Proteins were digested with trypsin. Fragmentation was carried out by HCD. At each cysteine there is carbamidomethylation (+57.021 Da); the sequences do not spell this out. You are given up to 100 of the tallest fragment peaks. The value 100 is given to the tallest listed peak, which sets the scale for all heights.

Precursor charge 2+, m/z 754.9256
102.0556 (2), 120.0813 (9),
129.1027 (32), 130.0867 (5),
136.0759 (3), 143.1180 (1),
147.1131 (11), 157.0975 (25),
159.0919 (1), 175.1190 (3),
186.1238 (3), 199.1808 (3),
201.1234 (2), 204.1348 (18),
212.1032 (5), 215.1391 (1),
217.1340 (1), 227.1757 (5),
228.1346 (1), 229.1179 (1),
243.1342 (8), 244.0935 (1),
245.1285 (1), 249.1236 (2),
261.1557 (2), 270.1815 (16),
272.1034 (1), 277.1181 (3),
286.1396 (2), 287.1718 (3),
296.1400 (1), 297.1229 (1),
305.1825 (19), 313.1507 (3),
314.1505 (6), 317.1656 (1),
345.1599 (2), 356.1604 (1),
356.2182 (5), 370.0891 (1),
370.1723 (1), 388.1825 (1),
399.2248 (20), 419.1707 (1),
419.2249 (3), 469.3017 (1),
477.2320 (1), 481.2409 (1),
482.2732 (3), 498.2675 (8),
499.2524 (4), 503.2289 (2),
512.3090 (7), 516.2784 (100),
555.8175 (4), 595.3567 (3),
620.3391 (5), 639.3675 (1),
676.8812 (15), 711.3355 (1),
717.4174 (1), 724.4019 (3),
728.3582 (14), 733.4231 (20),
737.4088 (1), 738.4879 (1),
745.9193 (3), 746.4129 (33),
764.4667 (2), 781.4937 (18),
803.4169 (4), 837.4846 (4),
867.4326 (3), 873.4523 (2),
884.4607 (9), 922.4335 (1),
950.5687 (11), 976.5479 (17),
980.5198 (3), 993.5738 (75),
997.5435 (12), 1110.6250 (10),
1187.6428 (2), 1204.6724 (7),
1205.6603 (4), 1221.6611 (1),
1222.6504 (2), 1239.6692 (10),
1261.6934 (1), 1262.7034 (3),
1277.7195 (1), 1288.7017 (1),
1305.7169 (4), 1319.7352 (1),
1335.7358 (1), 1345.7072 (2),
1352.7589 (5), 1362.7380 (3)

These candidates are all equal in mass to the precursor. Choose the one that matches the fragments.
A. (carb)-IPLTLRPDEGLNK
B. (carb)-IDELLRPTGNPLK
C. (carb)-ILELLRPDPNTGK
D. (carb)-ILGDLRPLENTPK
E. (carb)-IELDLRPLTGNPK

C, namely (carb)-ILELLRPDPNTGK. Counting the matched b and y ions gives 6 for A, 5 for B, 23 for C, 8 for D and 11 for E.

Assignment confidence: confident
Matched peaks: {"y5": 516.2784, "b8": 993.5738, "p-NH3^2+": 746.4129, "a1": 129.1027, "b1": 157.0975, "b3": 399.2248, "y3": 305.1825, "y2": 204.1348, "b6": 781.4937, "b8-NH3": 976.5479, "b2": 270.1815, "y12^2+": 676.8812, "y7": 728.3582, "y9": 997.5435, "y1": 147.1131, "y11": 1239.6692, "y10": 1110.6250, "y8": 884.4607, "y5-H2O": 498.2675, "int(LE)": 243.1342, "b10": 1204.6724, "b4": 512.3090, "y1-NH3": 130.0867, "y11^2+": 620.3391, "int(LEL)": 356.2182, "y12": 1352.7589, "int(LL)": 227.1757, "int(PN)": 212.1032, "b11": 1305.7169, "y10^2+": 555.8175, "y5-NH3": 499.2524, "y2-H2O": 186.1238, "p-H2O^2+": 745.9193, "y9-NH3": 980.5198, "int(PNT)": 313.1507, "y3-H2O": 287.1718, "b12": 1362.7380, "int(LL-CO)": 199.1808, "y8-NH3": 867.4326, "int(LRPD)": 482.2732, "y4": 419.2249, "b10-NH3": 1187.6428, "b6-NH3": 764.4667, "y11-NH3": 1222.6504, "b12-NH3": 1345.7072, "imm. E": 102.0556, "int(PNTG)": 370.1723, "b11-NH3": 1288.7017, "y11-H2O": 1221.6611, "a11": 1277.7195, "int(LE-CO)": 215.1391, "int(LELL)": 469.3017, "y12-NH3": 1335.7358, "y7-NH3": 711.3355}